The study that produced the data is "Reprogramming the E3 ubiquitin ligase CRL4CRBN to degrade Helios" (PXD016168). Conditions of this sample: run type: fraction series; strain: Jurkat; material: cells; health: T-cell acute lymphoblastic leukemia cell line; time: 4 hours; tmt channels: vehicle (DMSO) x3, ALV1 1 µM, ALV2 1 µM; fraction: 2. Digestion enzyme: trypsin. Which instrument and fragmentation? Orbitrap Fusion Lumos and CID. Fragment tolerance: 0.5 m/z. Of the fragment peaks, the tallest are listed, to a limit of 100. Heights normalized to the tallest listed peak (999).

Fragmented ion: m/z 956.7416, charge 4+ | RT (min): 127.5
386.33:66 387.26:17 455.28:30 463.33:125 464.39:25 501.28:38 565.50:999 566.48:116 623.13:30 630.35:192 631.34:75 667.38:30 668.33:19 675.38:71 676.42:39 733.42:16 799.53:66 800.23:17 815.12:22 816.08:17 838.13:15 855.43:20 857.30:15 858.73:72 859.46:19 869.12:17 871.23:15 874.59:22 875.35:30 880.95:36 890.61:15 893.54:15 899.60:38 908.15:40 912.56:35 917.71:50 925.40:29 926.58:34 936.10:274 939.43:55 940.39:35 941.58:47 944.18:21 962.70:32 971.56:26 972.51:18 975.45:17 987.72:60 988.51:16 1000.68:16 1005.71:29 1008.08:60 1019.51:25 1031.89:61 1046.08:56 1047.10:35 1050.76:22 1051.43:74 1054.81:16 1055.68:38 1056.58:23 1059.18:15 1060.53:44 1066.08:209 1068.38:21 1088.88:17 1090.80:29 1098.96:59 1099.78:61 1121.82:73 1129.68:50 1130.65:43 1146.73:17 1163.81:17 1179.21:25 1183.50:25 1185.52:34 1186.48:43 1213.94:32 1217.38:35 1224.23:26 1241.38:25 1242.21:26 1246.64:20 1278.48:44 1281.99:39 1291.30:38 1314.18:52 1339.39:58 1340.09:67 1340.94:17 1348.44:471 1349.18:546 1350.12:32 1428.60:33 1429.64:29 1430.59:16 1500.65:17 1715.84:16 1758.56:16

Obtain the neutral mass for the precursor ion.
Result 3822.937 Da; calc: (m/z − 1.00728) × 4.

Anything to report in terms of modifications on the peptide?
Yes, list a TMT 6/10/11-plex tag on the N-terminus, a TMT 6/10/11-plex tag on K25 and a TMT 6/10/11-plex tag on K29.

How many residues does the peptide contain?
Residue count: 29.

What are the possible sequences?
(tmt)-SALEPPDMDQDAQSHASVSWVVDPK(tmt)PDSK(tmt)
Match confidence: firm

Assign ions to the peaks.
ion	m/z
y2	463.33
y2 isotope	464.39
b3	501.28
y6^2	565.50
b4	630.35
b4 isotope	631.34
y4	675.38
y4 isotope	676.42
b15^2	926.58
b7	939.43
b7 isotope	940.39
y6	1129.68
y6 isotope	1130.65
b9	1185.52
b23^2	1348.44
b11	1428.60
b11 isotope	1429.64

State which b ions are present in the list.
b3, b4, b7, b9, b11, b15 and b23.

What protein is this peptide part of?
Ankyrin repeat and SAM domain-containing protein 1A (ANKS1A, Q92625), residues 1100 to 1128.